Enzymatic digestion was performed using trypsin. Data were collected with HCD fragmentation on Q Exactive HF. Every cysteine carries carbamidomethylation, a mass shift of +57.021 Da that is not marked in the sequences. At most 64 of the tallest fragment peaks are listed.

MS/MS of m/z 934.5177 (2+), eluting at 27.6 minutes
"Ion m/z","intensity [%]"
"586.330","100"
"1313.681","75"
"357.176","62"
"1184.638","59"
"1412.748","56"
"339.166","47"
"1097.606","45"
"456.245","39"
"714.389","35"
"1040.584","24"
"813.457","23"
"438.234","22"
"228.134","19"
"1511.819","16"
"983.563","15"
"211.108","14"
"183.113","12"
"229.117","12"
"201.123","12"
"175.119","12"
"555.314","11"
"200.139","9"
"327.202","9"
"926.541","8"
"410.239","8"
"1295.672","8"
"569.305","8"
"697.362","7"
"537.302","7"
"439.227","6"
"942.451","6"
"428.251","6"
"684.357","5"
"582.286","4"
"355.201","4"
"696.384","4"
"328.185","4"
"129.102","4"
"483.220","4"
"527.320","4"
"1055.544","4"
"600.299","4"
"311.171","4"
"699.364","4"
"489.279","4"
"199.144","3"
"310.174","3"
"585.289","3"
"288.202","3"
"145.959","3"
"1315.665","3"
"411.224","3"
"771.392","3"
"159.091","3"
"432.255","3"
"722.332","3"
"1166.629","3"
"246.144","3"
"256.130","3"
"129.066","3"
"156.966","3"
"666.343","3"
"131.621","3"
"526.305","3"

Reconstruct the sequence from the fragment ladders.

The neutral mass calculated from the precursor m/z 934.5177 and charge 2+ is 1867.021 Da.

Stepping through the y ions from the C-terminus, beginning from water plus a proton (19.018):
y1 175.119: +156.101 = R
y2 288.202: +113.083 = L/I
y4 432.255: +144.053 = a gap that could be G + S
y5 489.279: +57.024 = G
y6 586.330: +97.051 = P
y7 714.389: +128.059 = Q
y8 813.457: +99.068 = V
y9 926.541: +113.084 = L/I
y10 983.563: +57.022 = G
y11 1040.584: +57.021 = G
y12 1097.606: +57.022 = G
y13 1184.638: +87.032 = S
y14 1313.681: +129.043 = E
y15 1412.748: +99.067 = V
y16 1511.819: +99.071 = V
From the final y ion to the whole peptide (MH+): 356.21 = an unassigned stretch

The steps fix [gap 356.21]VVESGGGLVQPG[gap 144.053]LR, where a mass stands for residues that they leave open. Any L could be I.

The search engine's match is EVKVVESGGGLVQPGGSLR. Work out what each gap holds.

Gap 356.21 -> EVK (356.206)
Gap 144.053 -> GS (144.053)
Its calculated mass is 1867.016 Da, and the precursor gives 1867.021.

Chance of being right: 0.99
What each peak is:
175.12	y1
288.20	y2
432.26	y4
489.28	y5
586.33	y6
714.39	y7
813.46	y8
926.54	y9
983.56	y10
1040.58	y11
1097.61	y12
1184.64	y13
1313.68	y14
1412.75	y15
1511.82	y16
229.12	b2
569.31	y6-NH3
696.38	y7-H2O
697.36	y7-NH3
1166.63	y13-H2O
1295.67	y14-H2O
211.11	b2-H2O
201.12	a2
199.14	int. VV
200.14	int. VQ-CO
228.13	int. VQ
310.17	int. VVE-H2O
327.20	int. GGLV
328.19	int. VVE